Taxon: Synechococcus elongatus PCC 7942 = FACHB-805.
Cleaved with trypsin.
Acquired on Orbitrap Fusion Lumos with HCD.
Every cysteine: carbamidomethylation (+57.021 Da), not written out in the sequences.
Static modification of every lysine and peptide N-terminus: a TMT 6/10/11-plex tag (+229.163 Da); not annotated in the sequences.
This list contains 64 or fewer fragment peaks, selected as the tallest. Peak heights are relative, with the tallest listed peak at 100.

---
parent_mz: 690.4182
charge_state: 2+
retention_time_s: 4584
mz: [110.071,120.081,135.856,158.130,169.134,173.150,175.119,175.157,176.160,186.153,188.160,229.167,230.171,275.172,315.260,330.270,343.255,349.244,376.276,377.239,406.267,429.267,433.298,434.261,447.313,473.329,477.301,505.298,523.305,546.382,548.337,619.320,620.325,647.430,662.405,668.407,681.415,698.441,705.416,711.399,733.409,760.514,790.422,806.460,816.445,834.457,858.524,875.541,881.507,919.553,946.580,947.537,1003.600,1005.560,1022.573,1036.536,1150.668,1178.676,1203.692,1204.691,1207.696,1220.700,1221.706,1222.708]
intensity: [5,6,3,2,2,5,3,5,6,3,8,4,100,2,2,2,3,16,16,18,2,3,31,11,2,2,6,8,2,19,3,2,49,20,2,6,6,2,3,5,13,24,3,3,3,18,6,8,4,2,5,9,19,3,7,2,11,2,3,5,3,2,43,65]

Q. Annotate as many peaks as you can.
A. 376.276 is y1 +K | 433.298 is y2 +G | 546.382 is y3 +L | 647.430 is y4 +T | 760.514 is y5 +L | 875.541 is y6 +D | 946.580 is y7 +A | 1003.600 is y8 +G | 377.239 is b1 +F | 434.261 is b2 +G | 505.298 is b3 +A | 620.325 is b4 +D | 733.409 is b5 +L | 834.457 is b6 +T | 947.537 is b7 +L | 429.267 is y6-18(2+) | 816.445 is b6-18 | 349.244 is a1 | 406.267 is a2 | 477.301 is a3 | 705.416 is a5 | 806.460 is a6 | 919.553 is a7 | 681.415 is precursor-18(2+) | 120.081 is immonium F | 230.171 is whole tag

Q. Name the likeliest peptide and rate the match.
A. FGADLTLGK (99%)
Further peaks fit a co-eluting peptide: QAPGAGIGFAIPVNTAK (3+), giving 447.313 is y2 | 662.405 is y4 | 711.399 is b6 | 858.524 is y6 | 881.507 is b8